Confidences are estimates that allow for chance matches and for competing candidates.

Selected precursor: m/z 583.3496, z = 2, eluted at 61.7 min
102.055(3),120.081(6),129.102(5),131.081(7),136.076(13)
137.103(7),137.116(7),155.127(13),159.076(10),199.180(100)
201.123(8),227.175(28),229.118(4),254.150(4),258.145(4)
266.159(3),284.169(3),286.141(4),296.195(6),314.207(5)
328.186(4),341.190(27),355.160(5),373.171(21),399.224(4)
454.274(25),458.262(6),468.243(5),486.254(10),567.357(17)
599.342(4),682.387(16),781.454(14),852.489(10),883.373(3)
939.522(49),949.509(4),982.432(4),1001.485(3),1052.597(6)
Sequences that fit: {"LLSAVDILGEK(+8.01)": 0.99}
PTMs: a heavy SILAC label on K11
Formula: C46[13C]6H92N10[15N]2O17
Theoretical neutral mass: 1164.6845 Da
Matched intensity: 84%
Cleavages seen: 10 of 10
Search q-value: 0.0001
Source protein: Bifunctional 3'-5' exonuclease/ATP-dependent helicase WRN (WRN, Q14191)
Residues: 966-976
Taxon: Homo sapiens
Observed mass: 1164.685 Da
Order taken from the database: none
Assignments:
  102.055 immonium E
  131.081 int. SA-CO
  137.116 y1-H2O
  155.127 y1
  159.076 int. SA
  199.180 a2
  201.123 int. LS
  227.175 b2
  229.118 int. DI
  258.145 int. SAV
  266.159 y2-H2O
  284.169 y2
  286.141 int. AVD
  296.195 b3-H2O
  314.207 b3
  328.186 int. VDI
  341.190 y3
  373.171 int. SAVD
  399.224 int. AVDI
  454.274 y4
  567.357 y5
  599.342 b6
  682.387 y6
  781.454 y7
  852.489 y8
  939.522 y9
  1052.597 y10

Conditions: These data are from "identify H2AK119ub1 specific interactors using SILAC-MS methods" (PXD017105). The material is from Homo sapiens. Sample conditions: strain: HEK293T; material: nuclear extract pull-down; extract: mononucleosome pull-down, in-gel digest; bait: H2AK119ub1 mononucleosome and unmodified H2A mononucleosome mixed. Proteins were subjected to digestion with trypsin. Acquired on Q Exactive with HCD.